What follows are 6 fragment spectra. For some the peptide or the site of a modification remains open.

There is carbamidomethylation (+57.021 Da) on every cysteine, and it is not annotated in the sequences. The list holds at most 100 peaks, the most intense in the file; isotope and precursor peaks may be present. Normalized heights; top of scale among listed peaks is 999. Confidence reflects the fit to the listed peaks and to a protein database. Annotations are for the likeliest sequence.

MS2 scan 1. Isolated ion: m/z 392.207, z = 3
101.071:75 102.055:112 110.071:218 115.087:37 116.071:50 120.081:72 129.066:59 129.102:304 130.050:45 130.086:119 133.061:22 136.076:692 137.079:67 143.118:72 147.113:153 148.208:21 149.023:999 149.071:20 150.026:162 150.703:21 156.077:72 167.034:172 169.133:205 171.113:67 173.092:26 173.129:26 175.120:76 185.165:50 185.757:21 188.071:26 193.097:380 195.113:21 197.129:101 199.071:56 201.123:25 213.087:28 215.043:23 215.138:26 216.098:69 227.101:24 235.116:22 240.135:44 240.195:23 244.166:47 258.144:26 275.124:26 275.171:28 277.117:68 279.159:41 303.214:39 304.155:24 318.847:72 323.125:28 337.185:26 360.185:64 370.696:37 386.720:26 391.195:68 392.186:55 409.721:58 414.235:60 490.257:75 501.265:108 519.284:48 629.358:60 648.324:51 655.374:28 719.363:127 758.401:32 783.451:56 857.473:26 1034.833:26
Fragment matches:
102.055,imm. E
129.102,y1-18
130.086,y1-17
147.113,y1
216.098,a2
303.214,y2
360.185,y6^2+
409.721,y7^2+
501.265,y4-18
519.284,y4
648.324,y5
719.363,y6
Leading candidate: NEIVAETDRK
Probability correct: 90%
Protein: Vacuolar protein sorting-associated protein 1 (DASC09_013730, A0AAV5QIS5)
Position in protein: 116-125
Measured neutral mass: 1173.599 Da

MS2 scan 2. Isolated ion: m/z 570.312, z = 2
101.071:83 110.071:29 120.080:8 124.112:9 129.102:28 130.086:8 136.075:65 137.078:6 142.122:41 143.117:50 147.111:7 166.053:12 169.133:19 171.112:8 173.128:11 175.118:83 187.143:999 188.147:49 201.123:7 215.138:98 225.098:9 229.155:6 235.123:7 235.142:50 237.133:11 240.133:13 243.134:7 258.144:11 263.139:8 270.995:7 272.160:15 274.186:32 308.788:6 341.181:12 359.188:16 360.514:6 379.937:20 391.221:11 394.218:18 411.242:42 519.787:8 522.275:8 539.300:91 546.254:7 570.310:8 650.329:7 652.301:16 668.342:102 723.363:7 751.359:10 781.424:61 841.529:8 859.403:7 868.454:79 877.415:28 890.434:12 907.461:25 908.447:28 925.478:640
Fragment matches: none made
Leading candidate: unassigned
Measured neutral mass: 1138.609 Da

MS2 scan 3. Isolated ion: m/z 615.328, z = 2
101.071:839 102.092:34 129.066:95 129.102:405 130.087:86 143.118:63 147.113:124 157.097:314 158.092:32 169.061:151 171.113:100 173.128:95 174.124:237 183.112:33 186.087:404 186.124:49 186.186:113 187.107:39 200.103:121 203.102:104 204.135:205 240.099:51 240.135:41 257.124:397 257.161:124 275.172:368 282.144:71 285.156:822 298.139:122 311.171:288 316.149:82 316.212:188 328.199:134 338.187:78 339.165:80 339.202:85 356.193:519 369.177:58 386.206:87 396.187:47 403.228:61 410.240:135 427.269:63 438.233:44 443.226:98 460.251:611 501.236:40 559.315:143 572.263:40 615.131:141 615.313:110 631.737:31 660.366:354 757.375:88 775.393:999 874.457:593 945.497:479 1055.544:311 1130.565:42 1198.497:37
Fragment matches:
101.071,imm. Q
129.066,int(AG)
129.102,a2
130.087,y1-17
143.118,int(AV-28)
147.113,y1
157.097,b2
158.092,int(GQ-28)
171.113,int(AV)
186.087,int(GQ)
186.124,y2-18
187.107,y2-17
200.103,int(QA)
204.135,y2
257.124,int(GQA)
257.161,a3
275.172,y3
285.156,b3
298.139,int(VDT-18)
316.149,int(VDT)
328.199,a4
338.187,b4-18
339.165,b4-17
356.193,b4
386.206,y4-17
403.228,y4
438.233,b5-17
443.226,y5-17
460.251,y5
559.315,y6
660.366,y7
757.375,y8-18
775.393,y8
874.457,y9
945.497,y10
1055.544,y11-18
1130.565,y12
Leading candidate: VGQAVDTVGQAGK
Probability correct: 90%
Measured neutral mass: 1228.641 Da

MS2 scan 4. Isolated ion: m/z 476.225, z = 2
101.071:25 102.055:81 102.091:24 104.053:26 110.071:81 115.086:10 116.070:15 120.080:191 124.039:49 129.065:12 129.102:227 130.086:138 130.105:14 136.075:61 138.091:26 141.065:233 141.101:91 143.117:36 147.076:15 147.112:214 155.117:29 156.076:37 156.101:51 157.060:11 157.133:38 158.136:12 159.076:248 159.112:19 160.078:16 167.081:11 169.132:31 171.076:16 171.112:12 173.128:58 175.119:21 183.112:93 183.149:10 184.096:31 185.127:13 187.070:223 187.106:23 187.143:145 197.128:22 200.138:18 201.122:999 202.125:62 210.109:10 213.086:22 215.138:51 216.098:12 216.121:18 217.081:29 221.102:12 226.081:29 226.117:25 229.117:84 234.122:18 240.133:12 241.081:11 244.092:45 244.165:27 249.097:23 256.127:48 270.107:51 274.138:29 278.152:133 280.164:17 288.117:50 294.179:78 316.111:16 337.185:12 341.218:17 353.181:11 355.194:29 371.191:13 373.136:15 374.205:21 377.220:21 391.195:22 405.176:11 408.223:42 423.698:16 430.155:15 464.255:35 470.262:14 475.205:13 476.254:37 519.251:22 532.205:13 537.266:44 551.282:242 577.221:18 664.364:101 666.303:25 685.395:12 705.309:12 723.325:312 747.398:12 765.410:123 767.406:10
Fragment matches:
102.055,imm. E
120.080,imm. F
129.102,y1-18
130.086,y1-17
130.105,y1-18 isotope
147.112,y1
201.122,a2
202.125,a2 isotope
229.117,b2
294.179,y2
316.111,int(GEE)
391.195,y3-17
408.223,y3
430.155,int(GEEN)
519.251,y4-18
537.266,y4
666.303,y5
705.309,y6-18
723.325,y6
Leading candidate: DLGEENFK
Probability correct: 95%
Protein: Albumin (ALB, P02768)
Position in protein: 37-44
Measured neutral mass: 950.435 Da

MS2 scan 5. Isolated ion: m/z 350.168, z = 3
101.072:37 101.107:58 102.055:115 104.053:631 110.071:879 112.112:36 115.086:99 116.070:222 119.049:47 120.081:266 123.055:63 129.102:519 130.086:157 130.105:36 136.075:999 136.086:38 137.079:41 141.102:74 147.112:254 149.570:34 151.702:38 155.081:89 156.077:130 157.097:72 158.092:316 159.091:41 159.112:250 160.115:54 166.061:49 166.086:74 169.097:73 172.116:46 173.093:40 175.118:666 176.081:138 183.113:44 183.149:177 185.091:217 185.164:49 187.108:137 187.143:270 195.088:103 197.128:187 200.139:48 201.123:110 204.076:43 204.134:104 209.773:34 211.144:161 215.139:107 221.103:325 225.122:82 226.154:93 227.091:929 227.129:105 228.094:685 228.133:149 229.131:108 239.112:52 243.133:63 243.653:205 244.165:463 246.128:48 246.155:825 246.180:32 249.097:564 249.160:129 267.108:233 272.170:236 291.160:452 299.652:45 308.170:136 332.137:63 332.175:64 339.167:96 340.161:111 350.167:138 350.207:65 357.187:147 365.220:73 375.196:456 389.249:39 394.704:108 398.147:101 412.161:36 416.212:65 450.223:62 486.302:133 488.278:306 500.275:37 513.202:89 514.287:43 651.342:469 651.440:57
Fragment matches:
102.055,imm. E
104.053,imm. M
110.071,imm. H
136.075,imm. Y
137.079,imm. Y isotope
158.092,y1-17
175.118,y1
229.131,y2-17
246.155,y2
350.167,p^3+
357.187,y3-18
375.196,y3
394.704,y6^2+
398.147,b3
450.223,y7-18^2+
488.278,y4
651.342,y5
Leading candidate: MEHYLEAR
Probability correct: 95%
Protein: malate synthase (DASC09_059670, A0AAV5QUM3)
Position in protein: 230-237
Measured neutral mass: 1047.482 Da

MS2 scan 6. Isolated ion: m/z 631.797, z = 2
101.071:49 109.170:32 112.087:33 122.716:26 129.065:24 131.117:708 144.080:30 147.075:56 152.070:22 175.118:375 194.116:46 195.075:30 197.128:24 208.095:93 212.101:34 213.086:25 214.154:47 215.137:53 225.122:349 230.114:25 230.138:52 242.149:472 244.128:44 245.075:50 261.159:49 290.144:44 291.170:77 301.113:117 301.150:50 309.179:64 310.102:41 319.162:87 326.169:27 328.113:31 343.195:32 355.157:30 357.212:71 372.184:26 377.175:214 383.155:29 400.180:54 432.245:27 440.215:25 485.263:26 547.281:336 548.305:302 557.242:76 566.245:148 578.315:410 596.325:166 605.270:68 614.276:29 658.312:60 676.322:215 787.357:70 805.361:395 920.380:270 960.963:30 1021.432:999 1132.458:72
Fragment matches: none made
Leading candidate: no peptide assigned
Measured neutral mass: 1261.579 Da

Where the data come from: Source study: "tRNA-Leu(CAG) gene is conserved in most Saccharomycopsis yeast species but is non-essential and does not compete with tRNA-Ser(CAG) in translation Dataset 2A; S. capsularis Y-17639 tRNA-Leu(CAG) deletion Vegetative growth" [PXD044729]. The origin of the sample is Saccharomycopsis capsularis. Proteolytic enzyme: trypsin. The peptides were measured on Q Exactive. Processing: isotope clusters collapsed and converted to charge 1; other peaks left as measured.